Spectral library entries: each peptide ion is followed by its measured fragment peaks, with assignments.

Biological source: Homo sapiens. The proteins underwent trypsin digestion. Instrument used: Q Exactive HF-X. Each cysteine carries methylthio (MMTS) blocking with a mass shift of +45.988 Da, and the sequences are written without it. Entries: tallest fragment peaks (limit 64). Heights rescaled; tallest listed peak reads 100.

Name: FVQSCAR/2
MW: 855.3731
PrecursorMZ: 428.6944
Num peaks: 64
101.071 22 immonium Q
103.055 3
110.072 5
112.087 3 immonium R-NH3
115.087 6
116.071 6
119.082 9
120.081 100 immonium F
122.010 5
129.066 10
129.102 22
130.087 8
145.097 3
147.113 12
149.045 3
155.082 15
158.092 16 y1-NH3
169.134 16
171.077 3
173.092 3
173.128 5
175.119 47 y1
179.117 3
183.112 3
185.165 6
195.076 5
196.061 4
197.128 11
198.087 5
201.124 4
215.139 6
216.099 3
219.149 23 a2
226.155 4
226.385 22
226.412 4
229.129 6
243.135 3
246.156 4 y2
246.182 3
254.151 9
255.145 3
271.177 7
272.171 25
277.117 4
288.203 30
326.171 9
341.017 3
347.183 4
359.029 4
376.185 6
395.153 4 y3
399.236 8
400.259 15
417.247 12
475.255 3
482.183 12 y4
516.314 16
572.305 6
592.234 5 y5-H2O
593.223 6 b5-H2O
610.243 12 y5
613.367 21
709.310 3 y6
How sure: 0.99

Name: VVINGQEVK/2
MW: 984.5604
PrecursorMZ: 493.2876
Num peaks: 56
101.071 6 immonium Q
102.055 3 immonium E
110.072 14
120.081 22
127.504 2
129.102 23 y1-H2O
130.086 9 y1-NH3
147.112 16 y1
157.133 6
169.060 2
171.149 100 a2
173.092 3
185.164 7
186.087 6 int. GQ
199.144 35 b2
200.840 2
209.104 3
219.149 11
226.869 7
226.917 2
227.543 13
227.569 7
228.134 4 int. IN
228.172 3 y2-H2O
246.181 10 y2
258.108 3 int. QE
258.145 3
262.140 4
283.103 4
285.155 4 int. ING
298.102 3
300.129 7 int. NGQ
302.813 3
315.130 6 int. GQE
317.250 2
357.214 9 y3-H2O
372.184 2
375.221 4 y3
395.118 4
412.147 3
429.171 13 int. NGQE
477.236 2
511.215 3
528.241 4
542.259 3
560.304 19 y5
609.272 4
624.298 3
657.321 7 y6-NH3
674.349 27 y6
675.344 13
759.418 3
770.406 5 y7-NH3
787.429 37 y7
802.403 3
886.511 3 y8
How sure: 0.99

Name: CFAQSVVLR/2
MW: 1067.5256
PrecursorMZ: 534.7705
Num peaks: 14
120.081 24 immonium F
136.982 13
144.165 13
175.118 16 y1
212.406 13
221.074 28
227.822 100
269.079 68 a2
297.068 15 b2
473.553 13
486.345 19 y4
573.370 39 y5
701.432 23 y6
772.463 53 y7
How sure: 0.99

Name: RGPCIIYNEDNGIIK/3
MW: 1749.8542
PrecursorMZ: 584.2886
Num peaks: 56
102.055 18 immonium E
108.575 8
110.071 9
110.152 8
110.208 9
120.081 66
129.102 17 y1-H2O
136.076 92 immonium Y
143.118 38
147.113 29 y1
165.350 8
171.112 40
173.055 19
173.130 11
175.118 11
219.149 18
226.258 12
226.282 96
226.311 21
226.330 10
226.351 12
226.475 13
226.493 16
226.512 15
247.145 13
260.196 11 y2
273.159 16
280.151 9
318.180 52
323.262 11
375.694 13
376.194 19
417.246 12
460.180 20 b4
538.298 33
540.280 9
544.349 11 y5
545.266 32 a5
573.260 65 b5
575.263 15
651.322 12
658.355 28 a6
686.348 55 b6
750.377 100
764.413 14
805.440 12
849.422 11 b7
850.433 13
865.453 17
866.452 21
902.465 19 y8
903.489 12
996.529 13
997.515 33
1065.513 15 y9
1152.492 9
How sure: 0.90